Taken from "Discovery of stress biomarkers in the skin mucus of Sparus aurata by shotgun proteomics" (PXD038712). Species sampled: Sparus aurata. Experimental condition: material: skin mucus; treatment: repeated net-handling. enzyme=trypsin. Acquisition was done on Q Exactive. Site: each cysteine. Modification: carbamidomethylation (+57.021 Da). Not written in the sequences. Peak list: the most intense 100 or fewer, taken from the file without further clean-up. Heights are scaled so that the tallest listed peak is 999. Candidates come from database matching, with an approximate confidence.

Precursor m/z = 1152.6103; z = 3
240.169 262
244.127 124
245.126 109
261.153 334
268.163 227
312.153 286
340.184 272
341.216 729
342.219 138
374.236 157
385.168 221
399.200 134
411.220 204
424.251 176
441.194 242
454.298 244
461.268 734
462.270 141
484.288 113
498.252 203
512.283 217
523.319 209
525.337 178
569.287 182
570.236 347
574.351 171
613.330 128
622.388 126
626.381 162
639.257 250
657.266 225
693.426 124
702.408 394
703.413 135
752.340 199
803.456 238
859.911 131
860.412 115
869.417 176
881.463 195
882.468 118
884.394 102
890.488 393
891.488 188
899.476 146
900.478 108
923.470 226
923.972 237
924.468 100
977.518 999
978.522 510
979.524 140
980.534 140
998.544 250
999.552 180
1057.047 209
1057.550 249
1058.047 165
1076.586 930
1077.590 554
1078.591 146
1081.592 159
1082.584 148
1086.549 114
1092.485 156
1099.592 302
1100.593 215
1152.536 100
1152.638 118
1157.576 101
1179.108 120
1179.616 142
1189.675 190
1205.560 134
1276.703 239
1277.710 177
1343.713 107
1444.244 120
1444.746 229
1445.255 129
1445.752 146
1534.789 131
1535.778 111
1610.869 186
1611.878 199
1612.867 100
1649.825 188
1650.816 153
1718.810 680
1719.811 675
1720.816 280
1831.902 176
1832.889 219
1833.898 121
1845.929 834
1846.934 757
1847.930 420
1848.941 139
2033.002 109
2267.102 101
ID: NILIATGSEVTPFPGIPVDEESIVSSTGALSLNK, 99%
Molecular formula: C153H251N37O53 | Theoretical neutral mass: 3454.8083 Da | Share of listed intensity explained: 69% | Backbone bonds with an ion: 22 of 33 | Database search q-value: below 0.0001 | Source protein: Dihydrolipoyl dehydrogenase (DLD, A0A671UEK6) | Position in protein: 177-210 | Precursor neutral mass: 3454.809 Da
Fragment matches:
* 261.153 = y2
* 374.236 = y3
* 461.268 = y4
* 574.351 = y5
* 702.408 = y7
* 803.456 = y8
* 890.488 = y9
* 977.518 = y10
* 1076.586 = y11
* 1189.675 = y12
* 1276.703 = y13
* 1534.789 = y15
* 1649.825 = y16
* 1845.929 = y18
* 923.470 = y18^2
* 1057.047 = y21^2
* 1179.108 = y23^2
* 341.216 = b3
* 454.298 = b4
* 525.337 = b5
* 626.381 = b6
* 899.476 = b9
* 998.544 = b10
* 1099.592 = b11
* 1343.713 = b13
* 1610.869 = b16
* 244.127 = y2-NH3
* 881.463 = b9-H2O
* 245.126 = int. PF
* 268.163 = int. PGI
* 312.153 = int. PVD
* 399.200 = int. PFPG
* 441.194 = int. PVDE
* 512.283 = int. PFPGI
* 570.236 = int. PVDEE
* 657.266 = int. PVDEES
* 342.219 = b3 isotope
* 462.270 = y4 isotope
* 703.413 = y7 isotope
* 882.468 = b9-H2O isotope
* 891.488 = y9 isotope
* 900.478 = b9 isotope
* 923.972 = y18^2 isotope
* 924.468 = y18^2 2nd isotope
* 978.522 = y10 isotope
* 979.524 = y10 2nd isotope
* 980.534 = y10 3rd isotope
* 999.552 = b10 isotope
* 1057.550 = y21^2 isotope
* 1058.047 = y21^2 2nd isotope
* 1077.590 = y11 isotope
* 1078.591 = y11 2nd isotope
* 1100.593 = b11 isotope
* 1179.616 = y23^2 isotope
* 1277.710 = y13 isotope
* 1611.878 = b16 isotope
* 1650.816 = y16 isotope
* 1846.934 = y18 isotope
* 1847.930 = y18 2nd isotope
* 1848.941 = y18 3rd isotope